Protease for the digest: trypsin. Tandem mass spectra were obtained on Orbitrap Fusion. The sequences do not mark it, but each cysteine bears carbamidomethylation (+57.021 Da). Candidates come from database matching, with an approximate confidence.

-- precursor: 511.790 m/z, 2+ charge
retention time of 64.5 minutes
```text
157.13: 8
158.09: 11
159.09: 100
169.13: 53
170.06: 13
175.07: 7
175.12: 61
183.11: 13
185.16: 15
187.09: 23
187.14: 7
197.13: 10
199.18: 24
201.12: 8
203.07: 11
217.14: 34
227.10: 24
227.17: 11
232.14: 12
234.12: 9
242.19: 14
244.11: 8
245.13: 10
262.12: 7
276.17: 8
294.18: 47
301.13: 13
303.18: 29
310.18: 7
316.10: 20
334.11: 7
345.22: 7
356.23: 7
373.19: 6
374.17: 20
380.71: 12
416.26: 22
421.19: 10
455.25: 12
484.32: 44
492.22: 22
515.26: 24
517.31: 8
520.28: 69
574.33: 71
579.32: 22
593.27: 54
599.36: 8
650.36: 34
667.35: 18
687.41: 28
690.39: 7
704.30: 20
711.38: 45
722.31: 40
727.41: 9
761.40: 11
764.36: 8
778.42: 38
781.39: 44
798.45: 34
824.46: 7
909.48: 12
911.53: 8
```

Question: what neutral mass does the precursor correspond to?
Result 1021.565 Da; calc: (m/z − 1.00728) × 2.

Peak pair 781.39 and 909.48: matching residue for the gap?
Observed difference: 128.09. Matching residue: lysine (K). Residue mass: 128.09.

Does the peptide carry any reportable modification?
Negative.

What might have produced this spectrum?
LKNFPEFK (0.90)

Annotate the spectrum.
242.19: b2 | 276.17: y2-H2O | 294.18: y2 | 356.23: b3 | 455.25: y7(2+) | 520.28: y4 | 667.35: y5 | 711.38: b6-H2O | 764.36: y6-NH3 | 781.39: y6 | 909.48: y7
Probably co-isolated: GGWETAMDR, 2+, precursor 511.72. Ions: 175.12: y1 | 301.13: b3 | 421.19: y3 | 492.22: y4 | 593.27: y5 | 722.31: y6